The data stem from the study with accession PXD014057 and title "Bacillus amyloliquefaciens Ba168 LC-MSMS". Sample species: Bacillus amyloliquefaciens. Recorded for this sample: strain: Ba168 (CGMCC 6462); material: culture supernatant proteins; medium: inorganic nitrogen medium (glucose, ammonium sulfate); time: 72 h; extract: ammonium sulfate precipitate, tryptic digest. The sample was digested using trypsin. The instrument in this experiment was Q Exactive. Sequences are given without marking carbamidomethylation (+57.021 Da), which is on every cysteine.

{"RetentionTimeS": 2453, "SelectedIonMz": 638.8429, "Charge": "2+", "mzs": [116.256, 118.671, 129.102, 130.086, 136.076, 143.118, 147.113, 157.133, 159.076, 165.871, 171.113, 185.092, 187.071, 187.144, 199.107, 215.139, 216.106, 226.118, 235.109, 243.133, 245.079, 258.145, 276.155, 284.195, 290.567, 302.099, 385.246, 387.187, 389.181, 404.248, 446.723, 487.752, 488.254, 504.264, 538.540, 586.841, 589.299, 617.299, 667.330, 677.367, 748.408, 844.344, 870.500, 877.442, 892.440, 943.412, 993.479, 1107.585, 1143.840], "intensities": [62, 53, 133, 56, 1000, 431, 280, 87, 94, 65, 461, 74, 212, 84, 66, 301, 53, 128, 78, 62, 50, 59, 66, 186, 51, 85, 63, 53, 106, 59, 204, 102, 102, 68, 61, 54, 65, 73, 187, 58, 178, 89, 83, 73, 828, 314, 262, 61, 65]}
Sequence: VAITPQYVEEK
P(correct): 99%
Mods: none; Molecular formula: C58H93N13O19; Precursor error: +0.1 ppm; Intensity explained: 68%; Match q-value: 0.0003; Taxon: Bacillus amyloliquefaciens
Matched peaks: 136.076 is Imm-Y | 892.440 is y7 | 171.113 is b2 | 143.118 is a2 | 215.139 is internal-IT | 147.113 is y1 | 993.479 is y8 | 446.723 is y7++ | 667.330 is y5 | 284.195 is b3 | 129.102 is y1-H2O | 226.118 is internal-PQ | 389.181 is internal-PQY | 187.144 is internal-IT-CO | 504.264 is y4 | 276.155 is y2 | 199.107 is internal-TP | 589.299 is y10++ | 385.246 is b4 | 258.145 is y2-H2O | 130.086 is y1-NH3 | 387.187 is y3-H2O